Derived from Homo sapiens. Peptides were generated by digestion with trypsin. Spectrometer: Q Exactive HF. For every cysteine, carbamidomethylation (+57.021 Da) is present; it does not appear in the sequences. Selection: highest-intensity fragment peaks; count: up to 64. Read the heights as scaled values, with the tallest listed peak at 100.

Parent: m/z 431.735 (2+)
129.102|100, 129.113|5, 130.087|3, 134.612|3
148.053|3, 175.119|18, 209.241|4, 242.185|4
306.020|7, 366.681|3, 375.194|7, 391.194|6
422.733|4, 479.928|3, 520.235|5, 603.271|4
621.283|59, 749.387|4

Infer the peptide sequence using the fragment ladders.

The precursor ion (m/z 431.735, charge 2+) has a neutral mass of 861.455 Da.

y ions: C-terminus first, starting mass water plus a proton (19.018):
y1 175.119: +156.101 = R
y3 391.194: +216.075 = perhaps D + T, or E + S (order unknown)
y4 520.235: +129.041 = E
y5 621.283: +101.048 = T
y6 749.387: +128.104 = K
Delta mass, final y ion to intact peptide (MH+): 113.08 = L/I

Together the steps give LKTE(216.075 Da)R, with each open stretch written as its mass. Leu and Ile weigh the same, so both are written L.

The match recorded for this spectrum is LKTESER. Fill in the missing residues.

SE accounts for the 216.075 gap (calc. 216.075).
The peptide's calculated mass is 861.456 Da.

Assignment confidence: confident, 99%
Identified fragments:
y5+	621.283
y1+	175.119
y6++	375.194
y3+	391.194
imm(R)	129.113
y4+	520.235
p-H2O++	422.733
y6+	749.387
y5-H2O+	603.271
b2+	242.185
y6-NH3++	366.681